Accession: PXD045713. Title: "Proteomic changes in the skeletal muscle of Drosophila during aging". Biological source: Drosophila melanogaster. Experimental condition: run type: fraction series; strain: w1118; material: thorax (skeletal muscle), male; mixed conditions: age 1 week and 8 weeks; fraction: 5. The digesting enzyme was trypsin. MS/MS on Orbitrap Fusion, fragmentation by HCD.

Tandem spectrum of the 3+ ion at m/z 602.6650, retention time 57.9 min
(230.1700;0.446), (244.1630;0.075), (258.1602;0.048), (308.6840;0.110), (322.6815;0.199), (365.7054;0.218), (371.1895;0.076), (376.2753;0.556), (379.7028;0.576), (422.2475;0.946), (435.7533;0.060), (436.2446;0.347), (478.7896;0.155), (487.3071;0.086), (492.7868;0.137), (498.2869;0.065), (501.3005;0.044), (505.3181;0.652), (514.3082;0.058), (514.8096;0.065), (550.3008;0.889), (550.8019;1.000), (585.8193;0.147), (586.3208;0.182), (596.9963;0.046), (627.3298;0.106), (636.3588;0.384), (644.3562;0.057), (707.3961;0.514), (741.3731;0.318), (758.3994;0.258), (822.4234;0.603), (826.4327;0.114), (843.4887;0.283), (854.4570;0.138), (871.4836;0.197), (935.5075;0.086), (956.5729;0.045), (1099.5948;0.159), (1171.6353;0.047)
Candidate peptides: {"[TMT6plex]-REENLIDAMEK[TMT6plex]": 0.99}
Modified residues: a TMT 6/10/11-plex tag on the N-terminus and a TMT 6/10/11-plex tag on K11
Molecular formula: C71[13C]8H134N18[15N]2O25S
Theoretical neutral mass: 1804.9759 Da
Precursor error: -1.5 ppm
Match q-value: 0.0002
Protein match: Short stop, isoform H (shot, A1Z9J3)
Location: 7409-7419
Protein's organism: Drosophila melanogaster
Observed mass: 1804.973 Da
Residues whose order the peaks leave open: R1-E2
Identified fragments:
550.8019 b7(2+) M+1
550.3008 b7(2+)
505.3181 y2
822.4234 y5
379.7028 b4(2+)
376.2753 y1
707.3961 y4
230.1700 intact tag
636.3588 y3
436.2446 b5(2+)
741.3731 b4-NH3
843.4887 a5
758.3994 b4
322.6815 b3(2+)
871.4836 b5
586.3208 b8(2+) M+1
1099.5948 b7
585.8193 b8(2+)
854.4570 b5-NH3
492.7868 b6(2+)
627.3298 b3-NH3
487.3071 y2-H2O
935.5075 y6
371.1895 b4-NH3(2+)
498.2869 b2-NH3
644.3562 b3
258.1602 b2(2+)
596.9963 p-NH3(3+)